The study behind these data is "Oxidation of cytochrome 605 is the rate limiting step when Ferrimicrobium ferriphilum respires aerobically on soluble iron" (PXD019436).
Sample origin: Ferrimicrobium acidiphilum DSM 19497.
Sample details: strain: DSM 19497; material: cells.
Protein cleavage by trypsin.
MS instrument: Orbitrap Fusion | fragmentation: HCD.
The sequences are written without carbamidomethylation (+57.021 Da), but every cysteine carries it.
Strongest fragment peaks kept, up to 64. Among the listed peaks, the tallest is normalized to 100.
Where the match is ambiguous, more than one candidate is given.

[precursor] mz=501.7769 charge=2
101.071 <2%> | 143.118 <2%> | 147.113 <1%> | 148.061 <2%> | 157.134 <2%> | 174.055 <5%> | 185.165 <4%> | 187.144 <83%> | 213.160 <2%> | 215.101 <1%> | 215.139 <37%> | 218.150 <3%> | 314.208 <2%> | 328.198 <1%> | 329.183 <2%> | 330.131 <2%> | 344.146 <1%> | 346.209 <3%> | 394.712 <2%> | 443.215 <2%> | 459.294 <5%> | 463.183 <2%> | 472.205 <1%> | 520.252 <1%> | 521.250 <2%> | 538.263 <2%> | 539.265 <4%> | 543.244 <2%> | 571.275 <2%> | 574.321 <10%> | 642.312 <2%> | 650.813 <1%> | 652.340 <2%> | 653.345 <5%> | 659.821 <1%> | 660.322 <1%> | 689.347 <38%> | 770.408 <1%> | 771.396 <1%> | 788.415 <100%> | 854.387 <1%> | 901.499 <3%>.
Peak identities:
* 101.071 = Q immonium
* 147.113 = y1
* 185.165 = internal LV-CO
* 187.144 = a2
* 213.160 = internal LV
* 215.101 = internal VN(+0.98)
* 215.139 = b2
* 218.150 = y2
* 314.208 = b3
* 328.198 = y3-H2O
* 329.183 = y3-NH3
* 330.131 = internal VN(+0.98)D
* 344.146 = internal N(+0.98)DL
* 346.209 = y3
* 394.712 = y7²⁺
* 443.215 = internal LVN(+0.98)D
* 459.294 = y4
* 472.205 = internal N(+0.98)DLQ
* 574.321 = y5
* 689.347 = y6
* 770.408 = y7-H2O
* 771.396 = y7-NH3
* 788.415 = y7
* 901.499 = y8
Putative peptide: TLVN(+0.98)DLQAK
Assignment confidence: 99%
Modifications: deamidation on N4; Cleavages seen: 8 of 8; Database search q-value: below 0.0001; Neutral mass: 1001.539 Da; Order not fixed by the main ion series: none